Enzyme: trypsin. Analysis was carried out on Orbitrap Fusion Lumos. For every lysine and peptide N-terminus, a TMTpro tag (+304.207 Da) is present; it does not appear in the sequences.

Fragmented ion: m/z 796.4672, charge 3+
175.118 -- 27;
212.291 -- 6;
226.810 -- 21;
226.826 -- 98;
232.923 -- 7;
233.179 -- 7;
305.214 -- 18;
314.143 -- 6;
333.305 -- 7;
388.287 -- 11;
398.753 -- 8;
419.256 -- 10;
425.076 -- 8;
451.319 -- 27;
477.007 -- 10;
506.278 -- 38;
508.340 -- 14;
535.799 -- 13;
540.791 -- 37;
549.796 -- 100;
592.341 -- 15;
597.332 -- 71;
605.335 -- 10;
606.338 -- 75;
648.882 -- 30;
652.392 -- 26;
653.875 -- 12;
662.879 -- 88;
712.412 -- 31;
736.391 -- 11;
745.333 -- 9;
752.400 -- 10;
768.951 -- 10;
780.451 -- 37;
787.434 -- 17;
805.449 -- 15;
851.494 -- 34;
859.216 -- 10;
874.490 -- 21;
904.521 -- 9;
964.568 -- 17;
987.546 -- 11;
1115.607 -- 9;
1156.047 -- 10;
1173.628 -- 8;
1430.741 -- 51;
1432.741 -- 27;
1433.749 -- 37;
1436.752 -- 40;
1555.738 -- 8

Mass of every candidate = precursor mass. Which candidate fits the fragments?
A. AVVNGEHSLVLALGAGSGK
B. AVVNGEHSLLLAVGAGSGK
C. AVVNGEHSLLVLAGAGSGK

AVVNGEHSLLVLAGAGSGK (C).

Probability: 0.99
Annotation: 549.796 -> b8^2+; 662.879 -> b10^2+; 606.338 -> b9^2+; 597.332 -> b9-H2O^2+; 506.278 -> b7^2+; 780.451 -> y6; 540.791 -> b8-H2O^2+; 851.494 -> y7; 712.412 -> b11^2+; 451.319 -> y1; 652.392 -> y4; 874.490 -> b6; 305.214 -> cleaved tag; 964.568 -> y8; 508.340 -> y2; 653.875 -> b10-H2O^2+; 768.951 -> b12^2+
Probably mixed in: NWSLVSTPLDR, 2+, precursor 796.44. Ions: 175.118 -> y1; 605.335 -> b2; 805.449 -> b4; 904.521 -> b5; 987.546 -> y9; 1173.628 -> y10